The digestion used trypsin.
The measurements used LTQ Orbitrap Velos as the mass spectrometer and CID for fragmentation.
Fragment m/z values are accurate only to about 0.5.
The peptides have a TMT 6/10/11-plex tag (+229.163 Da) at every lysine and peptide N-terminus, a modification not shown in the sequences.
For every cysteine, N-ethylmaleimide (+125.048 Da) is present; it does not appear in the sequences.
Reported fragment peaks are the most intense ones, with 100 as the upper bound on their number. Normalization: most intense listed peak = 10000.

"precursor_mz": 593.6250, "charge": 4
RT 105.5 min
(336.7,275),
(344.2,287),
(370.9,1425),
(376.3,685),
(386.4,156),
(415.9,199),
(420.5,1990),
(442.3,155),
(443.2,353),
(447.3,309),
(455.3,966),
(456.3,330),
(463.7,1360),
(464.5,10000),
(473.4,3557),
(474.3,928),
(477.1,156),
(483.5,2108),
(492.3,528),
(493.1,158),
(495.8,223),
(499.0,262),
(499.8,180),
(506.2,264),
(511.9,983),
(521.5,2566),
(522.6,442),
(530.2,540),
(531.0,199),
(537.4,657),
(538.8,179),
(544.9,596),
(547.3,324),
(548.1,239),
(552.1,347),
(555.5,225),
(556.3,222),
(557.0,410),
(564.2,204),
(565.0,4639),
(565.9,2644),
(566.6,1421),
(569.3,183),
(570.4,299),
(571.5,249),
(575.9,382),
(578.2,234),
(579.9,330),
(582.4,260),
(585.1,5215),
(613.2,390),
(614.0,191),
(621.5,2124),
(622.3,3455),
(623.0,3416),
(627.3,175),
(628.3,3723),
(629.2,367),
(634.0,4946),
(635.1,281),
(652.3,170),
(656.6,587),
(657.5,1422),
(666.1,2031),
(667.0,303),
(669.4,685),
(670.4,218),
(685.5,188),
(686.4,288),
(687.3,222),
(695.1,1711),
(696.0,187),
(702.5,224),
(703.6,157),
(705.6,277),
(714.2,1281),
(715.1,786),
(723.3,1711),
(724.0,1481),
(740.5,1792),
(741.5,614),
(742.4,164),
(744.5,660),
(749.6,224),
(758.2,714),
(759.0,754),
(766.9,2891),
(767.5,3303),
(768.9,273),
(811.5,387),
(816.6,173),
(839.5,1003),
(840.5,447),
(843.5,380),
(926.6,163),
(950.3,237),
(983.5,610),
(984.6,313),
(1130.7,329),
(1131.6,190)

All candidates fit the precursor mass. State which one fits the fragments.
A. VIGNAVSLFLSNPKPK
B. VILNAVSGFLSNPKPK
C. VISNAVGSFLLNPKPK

The answer is B. Count the b and y ions that match: 16 for A, 23 for B and 10 for C.

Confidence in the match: 0.99
Peak assignments: 464.5 is y4 2+ | 565.0 is y6 2+ | 473.4 is y2 | 622.3 is b10 2+ | 766.9 is y10 2+ | 521.5 is y5 2+ | 621.5 is y7 2+ | 483.5 is b8-H2O 2+ | 666.1 is b11 2+ | 420.5 is b6 2+ | 740.5 is b5 | 695.1 is y8 2+ | 723.3 is b12 2+ or y9 2+ | 370.9 is b5 2+ | 463.7 is y8 3+ or b7 2+ | 839.5 is b6 | 511.9 is y10 3+ | 455.3 is y2-H2O | 474.3 is y2 isotope | 376.3 is y1 | 669.4 is b4 | 537.4 is b3-H2O | 741.5 is b5 isotope | 983.5 is b8 | 840.5 is b6 isotope | 1130.7 is b9 | 984.6 is b8 isotope | 555.5 is b3 | 670.4 is b4 isotope | 1131.6 is b9 isotope